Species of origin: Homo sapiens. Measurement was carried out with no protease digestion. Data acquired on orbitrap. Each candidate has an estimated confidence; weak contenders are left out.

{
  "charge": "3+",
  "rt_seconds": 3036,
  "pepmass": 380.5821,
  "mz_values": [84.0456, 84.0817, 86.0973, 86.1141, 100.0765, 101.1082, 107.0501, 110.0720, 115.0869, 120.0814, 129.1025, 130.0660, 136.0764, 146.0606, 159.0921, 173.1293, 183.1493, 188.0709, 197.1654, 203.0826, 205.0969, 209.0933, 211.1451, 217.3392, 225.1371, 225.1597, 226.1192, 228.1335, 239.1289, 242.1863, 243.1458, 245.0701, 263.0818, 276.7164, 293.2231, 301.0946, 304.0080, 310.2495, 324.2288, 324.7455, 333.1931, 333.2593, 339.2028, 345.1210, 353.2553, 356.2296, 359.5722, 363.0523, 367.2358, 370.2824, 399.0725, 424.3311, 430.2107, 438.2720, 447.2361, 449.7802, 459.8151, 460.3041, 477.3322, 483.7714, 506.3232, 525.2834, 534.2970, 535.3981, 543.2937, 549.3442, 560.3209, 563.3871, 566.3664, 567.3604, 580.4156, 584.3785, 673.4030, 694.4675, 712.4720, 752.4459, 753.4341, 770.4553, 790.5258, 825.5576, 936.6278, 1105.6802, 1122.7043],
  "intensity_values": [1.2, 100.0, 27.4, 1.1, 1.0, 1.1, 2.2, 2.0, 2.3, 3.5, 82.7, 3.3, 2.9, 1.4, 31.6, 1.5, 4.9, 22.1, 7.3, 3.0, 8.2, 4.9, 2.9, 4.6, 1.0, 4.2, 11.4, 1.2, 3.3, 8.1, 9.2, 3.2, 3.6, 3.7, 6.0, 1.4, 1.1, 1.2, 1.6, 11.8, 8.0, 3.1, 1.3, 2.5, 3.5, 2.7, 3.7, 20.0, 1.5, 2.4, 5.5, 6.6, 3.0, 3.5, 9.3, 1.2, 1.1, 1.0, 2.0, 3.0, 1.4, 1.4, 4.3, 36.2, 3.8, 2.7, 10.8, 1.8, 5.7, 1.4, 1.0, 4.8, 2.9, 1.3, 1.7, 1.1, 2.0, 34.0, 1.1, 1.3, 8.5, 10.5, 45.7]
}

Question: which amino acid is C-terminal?
W = tryptophan.

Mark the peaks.
y1 +W at 205.0969 | y2 +K at 333.1931 | y3 +N at 447.2361 | y4 +L at 560.3209 | y5 +L at 673.4030 | y6 +P at 770.4553 | y7 2+ +K at 449.7802 | y8 2+ +L at 506.3232 | b2 +KL at 242.1863 | b3 +K at 370.2824 | b5 +PL at 580.4156 | y3-NH3 at 430.2107 | y4-NH3 at 543.2937 | y6-NH3 at 753.4341 | b2-NH3 at 225.1597 | b3-NH3 at 353.2553 | b5-NH3 at 563.3871 | b7-NH3 at 790.5258 | b8-NH3 2+ at 459.8151 | a1 at 101.1082 | internal-PLL at 324.2288 | internal-LNK at 356.2296 | internal-PLLN at 438.2720 | internal-PLLNK at 566.3664 | K-NH3 immonium at 84.0817 | L/I immonium at 86.0973 | W immonium at 159.0921

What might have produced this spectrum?
* KLKPLLNKW, 0.99

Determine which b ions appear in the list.
b2, b3 and b5.